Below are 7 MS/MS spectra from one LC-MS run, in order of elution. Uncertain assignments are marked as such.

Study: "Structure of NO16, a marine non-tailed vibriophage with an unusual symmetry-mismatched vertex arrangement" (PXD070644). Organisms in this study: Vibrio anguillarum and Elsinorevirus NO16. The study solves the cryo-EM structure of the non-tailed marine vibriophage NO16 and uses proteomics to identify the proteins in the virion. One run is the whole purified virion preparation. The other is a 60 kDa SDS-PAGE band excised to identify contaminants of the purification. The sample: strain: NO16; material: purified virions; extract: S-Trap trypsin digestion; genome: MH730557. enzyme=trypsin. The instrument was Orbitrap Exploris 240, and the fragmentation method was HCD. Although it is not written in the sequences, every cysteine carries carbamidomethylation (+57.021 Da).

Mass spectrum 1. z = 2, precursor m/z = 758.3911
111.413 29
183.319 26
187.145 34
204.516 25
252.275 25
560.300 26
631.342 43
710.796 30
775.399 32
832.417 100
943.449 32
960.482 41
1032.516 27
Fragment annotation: 560.300 [y6] | 631.342 [y7 +A] | 775.399 [y9 +GS] | 832.417 [y10 +G] | 960.482 [y11 +Q] | 943.449 [y11-NH3] | 187.145 [a2]
Assignment: LTGGGGLQGGSAGPSTAK, probability 90%
Observed mass: 1514.768 Da
Termini: one end was not made by the enzyme

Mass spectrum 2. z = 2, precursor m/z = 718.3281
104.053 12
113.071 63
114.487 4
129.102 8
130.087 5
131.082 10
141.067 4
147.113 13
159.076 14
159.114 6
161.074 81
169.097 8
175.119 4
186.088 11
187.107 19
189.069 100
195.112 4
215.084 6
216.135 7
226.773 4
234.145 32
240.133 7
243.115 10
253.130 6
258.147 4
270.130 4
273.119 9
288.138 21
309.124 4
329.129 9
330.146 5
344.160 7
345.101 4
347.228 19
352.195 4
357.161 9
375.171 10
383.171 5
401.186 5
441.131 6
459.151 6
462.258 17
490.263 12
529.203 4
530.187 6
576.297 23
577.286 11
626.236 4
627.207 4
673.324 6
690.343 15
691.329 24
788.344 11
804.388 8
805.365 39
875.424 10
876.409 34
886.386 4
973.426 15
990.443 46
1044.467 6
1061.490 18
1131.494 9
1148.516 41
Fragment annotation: 147.113 [y1 +K] | 234.145 [y2 +S] | 347.228 [y3 +L] | 462.258 [y4 +D] | 576.297 [y5 +N] | 690.343 [y6 +N] | 805.365 [y7 +N[Deamidated]] | 876.409 [y8 +A] | 990.443 [y9 +N] | 1061.490 [y10 +A] | 1148.516 [y11 +S] | 189.069 [b2 +GM] | 288.138 [b3 +V] | 375.171 [b4 +S] | 129.102 [y1-H2O] | 130.087 [y1-NH3] | 216.135 [y2-H2O] | 673.324 [y6-NH3] | 788.344 [y7-NH3] | 973.426 [y9-NH3] | 1044.467 [y10-NH3] | 1131.494 [y11-NH3] | 270.130 [b3-H2O] | 357.161 [b4-H2O] | 161.074 [a2] | 131.082 [internal-SA-CO] | 141.067 [internal-SA-H2O] | 159.076 [internal-SA] | 159.114 [internal-VS-CO] | 169.097 [internal-VS-H2O] | 186.088 [internal-AN] | 187.107 [internal-VS] | 240.133 [internal-VSA-H2O] | 258.147 [internal-VSA] | 273.119 [internal-SAN] | 104.053 [M immonium]
Assignment: GMVSANAN[Deamidated]NNDLSK, probability 55%; GMVSANANNN[Deamidated]DLSK, probability 25%; GMVSANANN[Deamidated]NDLSK, probability 20%
The fragments leave the site open.
Observed mass: 1434.642 Da

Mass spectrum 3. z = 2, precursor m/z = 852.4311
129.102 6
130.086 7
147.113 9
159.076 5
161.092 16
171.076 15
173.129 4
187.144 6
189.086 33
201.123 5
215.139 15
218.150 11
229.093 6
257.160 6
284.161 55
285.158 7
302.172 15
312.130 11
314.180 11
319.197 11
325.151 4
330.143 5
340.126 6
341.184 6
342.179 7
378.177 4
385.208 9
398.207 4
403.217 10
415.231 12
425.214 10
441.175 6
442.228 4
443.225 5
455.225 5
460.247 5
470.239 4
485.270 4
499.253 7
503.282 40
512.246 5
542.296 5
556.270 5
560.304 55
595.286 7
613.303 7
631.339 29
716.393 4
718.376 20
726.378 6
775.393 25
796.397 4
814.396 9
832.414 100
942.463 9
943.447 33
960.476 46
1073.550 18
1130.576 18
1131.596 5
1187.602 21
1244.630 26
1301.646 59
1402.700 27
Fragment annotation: 147.113 [y1 +K] | 218.150 [y2 +A] | 319.197 [y3 +T] | 503.282 [y5 +PS] | 560.304 [y6 +G] | 631.339 [y7 +A] | 718.376 [y8 +S] | 775.393 [y9 +G] | 832.414 [y10 +G] | 960.476 [y11 +Q] | 1073.550 [y12 +L] | 1130.576 [y13 +G] | 1187.602 [y14 +G] | 1244.630 [y15 +G] | 1301.646 [y16 +G] | 1402.700 [y17 +T] | 189.086 [b2 +TS] | 302.172 [b3 +L] | 403.217 [b4 +T] | 460.247 [b5 +G] | 129.102 [y1-H2O] | 130.086 [y1-NH3] | 201.123 [y2-NH3] | 485.270 [y5-H2O] | 542.296 [y6-H2O] | 814.396 [y10-H2O] | 942.463 [y11-H2O] | 943.447 [y11-NH3] | 171.076 [b2-H2O] | 284.161 [b3-H2O] | 385.208 [b4-H2O] | 442.228 [b5-H2O] | 499.253 [b6-H2O] | 556.270 [b7-H2O] | 613.303 [b8-H2O] | 726.378 [b9-H2O] | 161.092 [a2] | 159.076 [internal-TG] | 187.144 [internal-LT-CO] | 215.139 [internal-LT] | 229.093 [internal-GGGG] | 285.158 [internal-GGGL] | 330.143 [internal-QGGS]
Assignment: TSLTGGGGLQGGSAGPSTAK, probability 99%
Observed mass: 1702.848 Da
Termini: one end was not made by the enzyme

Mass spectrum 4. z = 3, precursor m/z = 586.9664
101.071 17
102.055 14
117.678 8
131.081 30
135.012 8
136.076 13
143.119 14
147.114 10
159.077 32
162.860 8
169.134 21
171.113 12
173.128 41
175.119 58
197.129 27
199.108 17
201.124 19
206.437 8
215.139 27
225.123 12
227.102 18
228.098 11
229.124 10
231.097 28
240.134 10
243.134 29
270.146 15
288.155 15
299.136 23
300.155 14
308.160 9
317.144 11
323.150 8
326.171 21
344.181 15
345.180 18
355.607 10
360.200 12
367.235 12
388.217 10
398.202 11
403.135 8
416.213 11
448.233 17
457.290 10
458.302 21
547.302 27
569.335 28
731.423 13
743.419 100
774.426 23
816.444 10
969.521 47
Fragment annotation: 175.119 [y1 +R] | 448.233 [y4 +AMA] | 547.302 [y5 +V] | 743.419 [y7 +PV] | 969.521 [y9 +PE] | 159.077 [b2 +SA] | 317.144 [b4 +SA] | 416.213 [b5 +V] | 228.098 [b3-H2O] | 299.136 [b4-H2O] | 398.202 [b5-H2O] | 131.081 [a2] | 388.217 [a5] | 308.160 [internal-EPV-H2O] | 326.171 [internal-EPV] | 367.235 [internal-PVVA] | 101.071 [Q immonium] | 102.055 [E immonium]
Assignment: SASAVASSQPEPVVAMAR picked at isotope +1, probability 90%
Observed mass: 1757.877 Da (M+1 peak)

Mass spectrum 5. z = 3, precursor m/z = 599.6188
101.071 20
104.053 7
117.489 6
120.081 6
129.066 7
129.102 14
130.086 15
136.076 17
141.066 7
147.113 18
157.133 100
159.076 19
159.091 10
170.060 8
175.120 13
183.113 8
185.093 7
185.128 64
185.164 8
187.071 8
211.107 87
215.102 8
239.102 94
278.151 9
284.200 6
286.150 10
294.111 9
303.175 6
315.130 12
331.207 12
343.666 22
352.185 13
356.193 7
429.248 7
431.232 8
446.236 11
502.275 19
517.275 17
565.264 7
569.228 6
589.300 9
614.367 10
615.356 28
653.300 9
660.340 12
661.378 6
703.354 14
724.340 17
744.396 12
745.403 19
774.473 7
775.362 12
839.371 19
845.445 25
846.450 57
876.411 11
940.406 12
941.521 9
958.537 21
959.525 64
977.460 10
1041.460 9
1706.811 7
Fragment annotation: 147.113 [y1 +K] | 278.151 [y2 +M] | 653.300 [y5 +M[Oxidation]DI] | 724.340 [y6 +A] | 839.371 [y7 +D] | 940.406 [y8 +T] | 1041.460 [y9 +T] | 185.128 [b2 +AL] | 284.200 [b3 +V] | 129.102 [y1-H2O] | 130.086 [y1-NH3] | 589.300 [y5-CH4SO] | 660.340 [y6-CH4SO] | 775.362 [y7-CH4SO] | 876.411 [y8-CH4SO] | 977.460 [y9-CH4SO] | 157.133 [a2] | 315.130 [internal-N[Deamidated]AQ] | 101.071 [Q immonium] | 104.053 [M immonium]
Assignment: ALVN[Deamidated]AQSATTDAM[Oxidation]DIMK, probability 70%; ALVNAQ[Deamidated]SATTDAM[Oxidation]DIMK, probability 20%
Observed mass: 1795.835 Da

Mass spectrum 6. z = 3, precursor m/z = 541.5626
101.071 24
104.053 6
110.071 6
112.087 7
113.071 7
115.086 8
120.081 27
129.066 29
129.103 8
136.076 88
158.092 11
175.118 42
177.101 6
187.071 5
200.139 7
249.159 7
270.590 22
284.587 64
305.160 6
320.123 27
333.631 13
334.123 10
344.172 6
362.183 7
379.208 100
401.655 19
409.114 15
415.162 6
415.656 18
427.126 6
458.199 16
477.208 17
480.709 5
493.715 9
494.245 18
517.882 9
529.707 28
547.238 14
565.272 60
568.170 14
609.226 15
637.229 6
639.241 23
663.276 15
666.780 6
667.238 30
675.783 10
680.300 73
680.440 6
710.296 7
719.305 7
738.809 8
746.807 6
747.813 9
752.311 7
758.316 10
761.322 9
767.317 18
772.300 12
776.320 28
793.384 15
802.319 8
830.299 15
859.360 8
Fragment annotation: 175.118 [y1 +R] | 379.208 [y3 +GF] | 565.272 [y5 +AD] | 680.300 [y6 +D] | 793.384 [y7 +I] | 675.783 [y12^2] | 719.305 [y13^2 +S] | 747.813 [y14^2 +G] | 776.320 [y15^2 +G] | 517.882 [y15^3] | 129.066 [b2 +AG] | 568.170 [b7] | 667.238 [b8 +V] | 830.299 [b9 +Y] | 305.160 [y2-NH3] | 362.183 [y3-NH3] | 477.208 [y4-NH3] | 663.276 [y6-NH3] | 666.780 [y12-H2O^2] | 710.296 [y13-H2O^2] | 738.809 [y14-H2O^2] | 767.317 [y15-H2O^2] | 101.071 [a2] | 158.092 [a3] | 639.241 [a8] | 187.071 [internal-DA] | 320.123 [internal-DGF] | 112.087 [R-NH3 immonium] | 120.081 [F immonium] | 136.076 [Y immonium]
Assignment: AGGSGAEVYIDADGFR with a calcium ion in place of two protons (+37.947 Da) (unlocalised), probability 90%
Observed mass: 1621.666 Da

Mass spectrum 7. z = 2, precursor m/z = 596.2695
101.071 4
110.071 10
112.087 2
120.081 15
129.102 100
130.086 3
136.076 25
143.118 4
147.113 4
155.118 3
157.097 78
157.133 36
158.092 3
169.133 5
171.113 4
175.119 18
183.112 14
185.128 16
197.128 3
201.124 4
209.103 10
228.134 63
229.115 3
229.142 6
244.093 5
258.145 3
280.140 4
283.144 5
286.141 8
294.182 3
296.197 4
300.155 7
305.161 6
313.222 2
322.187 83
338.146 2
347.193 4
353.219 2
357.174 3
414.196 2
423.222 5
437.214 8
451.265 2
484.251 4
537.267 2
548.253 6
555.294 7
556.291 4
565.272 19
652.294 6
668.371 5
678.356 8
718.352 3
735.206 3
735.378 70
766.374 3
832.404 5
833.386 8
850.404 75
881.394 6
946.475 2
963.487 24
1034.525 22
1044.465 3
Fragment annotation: 175.119 [y1 +R] | 451.265 [y3 +YI] | 766.374 [y6 +EAD] | 881.394 [y7 +D] | 1044.465 [y8 +Y] | 158.092 [y1-NH3] | 283.144 [a2] | 112.087 [R-NH3 immonium] | 120.081 [F immonium] | 136.076 [Y immonium]
Assignment: FYDEADYIR, probability 75%
Observed mass: 1190.524 Da